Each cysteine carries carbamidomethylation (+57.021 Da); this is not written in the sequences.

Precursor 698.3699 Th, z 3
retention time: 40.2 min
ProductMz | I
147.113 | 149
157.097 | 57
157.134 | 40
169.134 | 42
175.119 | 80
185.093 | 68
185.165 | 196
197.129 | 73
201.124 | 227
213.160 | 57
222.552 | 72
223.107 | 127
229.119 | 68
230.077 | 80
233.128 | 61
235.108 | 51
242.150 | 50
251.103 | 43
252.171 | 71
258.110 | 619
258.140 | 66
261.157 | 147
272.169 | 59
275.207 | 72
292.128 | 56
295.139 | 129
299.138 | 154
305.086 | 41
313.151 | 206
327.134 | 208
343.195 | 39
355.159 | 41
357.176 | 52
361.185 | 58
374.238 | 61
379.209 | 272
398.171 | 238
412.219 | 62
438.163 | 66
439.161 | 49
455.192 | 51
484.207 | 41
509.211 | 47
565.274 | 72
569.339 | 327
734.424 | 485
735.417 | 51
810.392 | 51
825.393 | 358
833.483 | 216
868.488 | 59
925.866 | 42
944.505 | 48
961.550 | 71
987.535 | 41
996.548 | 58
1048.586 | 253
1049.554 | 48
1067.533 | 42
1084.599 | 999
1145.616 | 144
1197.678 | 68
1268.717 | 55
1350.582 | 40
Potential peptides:
- AADLQYYAIPEQENVIKK, 90%
Chemical formula: C95H149N23O30
Monoisotopic mass: 2092.0841 Da
Cleavages seen: 7 of 17
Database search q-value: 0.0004
Species: Sordaria macrospora
Labelled peaks:
| m/z | ion |
|---|---|
| 147.113 | y1 |
| 258.110 | b3 |
| 275.207 | y2 |
| 355.159 | int. PEQ |
| 357.176 | int. DLQ |
| 398.171 | int. YYA |
| 455.192 | int. QYY |
| 484.207 | int. PEQE |
| 987.535 | y8 |
| 1084.599 | y9 |
| 1197.678 | y10 |
| 1268.717 | y11 |

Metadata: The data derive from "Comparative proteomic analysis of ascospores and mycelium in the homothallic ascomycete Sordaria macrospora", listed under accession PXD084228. Organism of origin: Sordaria macrospora. Recorded for this sample: genotype: wild type; medium: SWG medium. Enzymatic digestion was performed using trypsin. The fragmentation method was HCD, and the measurements were made on Q Exactive HF.